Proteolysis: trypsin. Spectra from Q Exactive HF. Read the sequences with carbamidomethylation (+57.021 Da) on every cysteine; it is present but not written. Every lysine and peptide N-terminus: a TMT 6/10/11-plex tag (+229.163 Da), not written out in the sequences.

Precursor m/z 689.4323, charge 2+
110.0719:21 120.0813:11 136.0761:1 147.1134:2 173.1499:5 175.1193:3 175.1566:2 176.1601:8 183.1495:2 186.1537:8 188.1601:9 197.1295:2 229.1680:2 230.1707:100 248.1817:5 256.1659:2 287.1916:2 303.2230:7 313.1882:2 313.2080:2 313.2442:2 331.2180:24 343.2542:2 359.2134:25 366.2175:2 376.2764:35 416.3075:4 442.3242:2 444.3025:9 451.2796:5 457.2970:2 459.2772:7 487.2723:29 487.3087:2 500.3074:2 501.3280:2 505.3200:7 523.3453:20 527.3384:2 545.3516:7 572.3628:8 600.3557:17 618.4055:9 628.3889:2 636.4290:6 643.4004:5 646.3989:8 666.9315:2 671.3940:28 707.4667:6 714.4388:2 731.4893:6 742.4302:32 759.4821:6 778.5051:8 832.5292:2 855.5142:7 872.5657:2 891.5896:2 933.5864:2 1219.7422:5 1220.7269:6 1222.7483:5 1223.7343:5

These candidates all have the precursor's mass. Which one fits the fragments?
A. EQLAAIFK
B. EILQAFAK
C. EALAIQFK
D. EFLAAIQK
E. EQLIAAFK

Answer: A, EQLAAIFK. Matched b and y ions by option: 12 for A, 2 for B, 4 for C, 4 for D and 8 for E.

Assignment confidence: almost certain, 99%
Peak identities:
- y1, 376.2764
- y2, 523.3453
- y3, 636.4290
- y4, 707.4667
- y5, 778.5051
- y6, 891.5896
- b1, 359.2134
- b2, 487.2723
- b3, 600.3557
- b4, 671.3940
- b5, 742.4302
- b6, 855.5142
- a1, 331.2180
- a2, 459.2772
- a3, 572.3628
- a4, 643.4004
- a5, 714.4388
- int(LAA), 256.1659
- int(QLA), 313.1882
- imm F, 120.0813
- tag ion, 230.1707
Another precursor seems to contribute: TLTTLLEK, charge 2, m/z 688.95; its peaks: b2 444.3025, y2 505.3200, b3 545.3516, y3 618.4055, b4 646.3989, y4 731.4893, b5 759.4821, b6 872.5657, y6 933.5864